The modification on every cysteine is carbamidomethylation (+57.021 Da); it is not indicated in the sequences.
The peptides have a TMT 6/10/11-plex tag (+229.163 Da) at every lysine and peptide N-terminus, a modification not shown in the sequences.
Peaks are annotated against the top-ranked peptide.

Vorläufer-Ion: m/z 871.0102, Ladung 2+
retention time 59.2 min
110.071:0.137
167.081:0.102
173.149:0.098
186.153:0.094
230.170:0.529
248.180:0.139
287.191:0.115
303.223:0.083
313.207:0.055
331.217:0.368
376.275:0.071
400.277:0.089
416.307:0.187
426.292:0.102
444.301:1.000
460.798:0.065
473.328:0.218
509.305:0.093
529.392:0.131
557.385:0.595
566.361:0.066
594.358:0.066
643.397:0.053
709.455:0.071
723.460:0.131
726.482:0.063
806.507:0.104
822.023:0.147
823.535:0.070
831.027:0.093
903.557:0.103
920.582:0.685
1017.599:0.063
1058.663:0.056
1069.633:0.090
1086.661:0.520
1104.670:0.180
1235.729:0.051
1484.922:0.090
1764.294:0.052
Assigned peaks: 230.170 -> cleaved tag, 303.223 -> a1, 331.217 -> b1, 376.275 -> y1, 416.307 -> a2, 426.292 -> b2-H2O, 444.301 -> b2, 460.798 -> y6^2, 473.328 -> y2, 529.392 -> a3, 557.385 -> b3, 709.455 -> y4-NH3, 723.460 -> b5-H3PO4, 726.482 -> y4, 806.507 -> y5-NH3, 822.023 -> precursor-H3PO4^2, 823.535 -> y5, 903.557 -> y6-NH3, 920.582 -> y6, 1086.661 -> y8-H3PO4
ID: TLIPS(ph)PPPRPK, very strong, 99%
Theoretical neutral mass: 1740.0105 Da
Precursor mass error: -2.7 ppm
Bonds covered: 8 of 10
From protein: ADP-ribosylation factor-binding protein GGA3 (GGA3, Q9NZ52)
Residues: 155-165

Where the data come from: Source species: Homo sapiens. Cleaved with trypsin. Instrument | Q Exactive.